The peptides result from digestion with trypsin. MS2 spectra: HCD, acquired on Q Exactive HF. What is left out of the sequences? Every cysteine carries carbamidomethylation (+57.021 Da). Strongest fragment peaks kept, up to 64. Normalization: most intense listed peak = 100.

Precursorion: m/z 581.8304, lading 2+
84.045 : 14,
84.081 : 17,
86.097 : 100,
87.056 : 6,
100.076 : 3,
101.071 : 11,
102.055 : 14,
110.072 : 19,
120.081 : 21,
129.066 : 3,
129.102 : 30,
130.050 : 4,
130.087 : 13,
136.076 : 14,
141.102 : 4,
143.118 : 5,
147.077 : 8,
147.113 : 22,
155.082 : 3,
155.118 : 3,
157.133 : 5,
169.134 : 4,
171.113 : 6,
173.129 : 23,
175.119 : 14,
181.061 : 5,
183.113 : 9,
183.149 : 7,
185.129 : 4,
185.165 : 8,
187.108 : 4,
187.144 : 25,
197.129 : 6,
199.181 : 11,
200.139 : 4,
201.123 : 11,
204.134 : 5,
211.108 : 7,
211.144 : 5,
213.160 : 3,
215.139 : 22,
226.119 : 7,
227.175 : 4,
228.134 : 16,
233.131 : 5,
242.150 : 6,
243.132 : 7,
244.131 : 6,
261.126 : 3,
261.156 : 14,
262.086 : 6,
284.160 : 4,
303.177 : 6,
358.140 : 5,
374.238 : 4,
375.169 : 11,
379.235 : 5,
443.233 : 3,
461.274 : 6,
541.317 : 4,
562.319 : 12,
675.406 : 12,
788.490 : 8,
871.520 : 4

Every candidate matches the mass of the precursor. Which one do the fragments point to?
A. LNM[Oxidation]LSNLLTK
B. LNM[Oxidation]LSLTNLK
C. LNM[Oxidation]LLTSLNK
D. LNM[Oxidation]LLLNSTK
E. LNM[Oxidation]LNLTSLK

The peptide is LNM[Oxidation]LLTSLNK (C).

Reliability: very high, 99%
Identified fragments: 147.113: y1, 261.156: y2, 374.238: y3, 461.274: y4, 562.319: y5, 675.406: y6, 788.490: y7, 228.134: b2, 375.169: b3, 129.102: y1-18, 130.087: y1-17, 244.131: y2-17, 871.520: y8-64, 211.108: b2-17, 358.140: b3-17, 200.139: a2, 84.081: immonium K-17, 86.097: immonium L/I, 87.056: immonium N